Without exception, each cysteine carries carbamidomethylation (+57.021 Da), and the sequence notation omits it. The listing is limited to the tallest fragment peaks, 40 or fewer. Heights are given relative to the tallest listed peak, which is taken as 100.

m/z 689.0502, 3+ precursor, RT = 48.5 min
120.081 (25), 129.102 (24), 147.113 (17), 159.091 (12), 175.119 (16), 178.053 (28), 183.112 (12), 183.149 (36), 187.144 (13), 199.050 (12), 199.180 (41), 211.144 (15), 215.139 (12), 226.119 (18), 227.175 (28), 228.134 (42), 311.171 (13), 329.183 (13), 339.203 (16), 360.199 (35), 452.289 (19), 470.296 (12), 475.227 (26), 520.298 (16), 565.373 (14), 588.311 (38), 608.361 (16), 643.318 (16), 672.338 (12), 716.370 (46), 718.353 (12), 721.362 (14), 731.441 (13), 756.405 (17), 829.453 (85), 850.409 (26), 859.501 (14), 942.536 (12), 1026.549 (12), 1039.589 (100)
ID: IIAATIEN(+0.98)AQPILQIDNAR
Conf.: 80%
Also possible: IIAATIENAQ(+0.98)PILQIDNAR [15%]
Protein match: Keratin, type I cytoskeletal 16 (KRT16, P08779); Position in protein: 178-196; Measured neutral mass: 2064.129 Da
Assignments (first sequence): 175.119: y1, 360.199: y3, 475.227: y4, 588.311: y5, 716.370: y6, 829.453: y7, 942.536: y8, 1039.589: y9, 520.298: y9++, 227.175: b2, 470.296: b5, 1026.549: b10, 452.289: b5-H2O, 565.373: b6-H2O, 199.180: a2, 183.149: internal PI-CO, 187.144: internal TI-CO, 211.144: internal PI, 215.139: internal TI, 226.119: internal QP, 339.203: internal QPI

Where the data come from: The sample under study is from Mus musculus. Sample conditions: material: keratinocytes; genotype: Cre-inducible TurboID-MAP3K1 transgenic. Peptides were produced with trypsin as the protease. Instrument: Orbitrap Eclipse (fragmentation by HCD).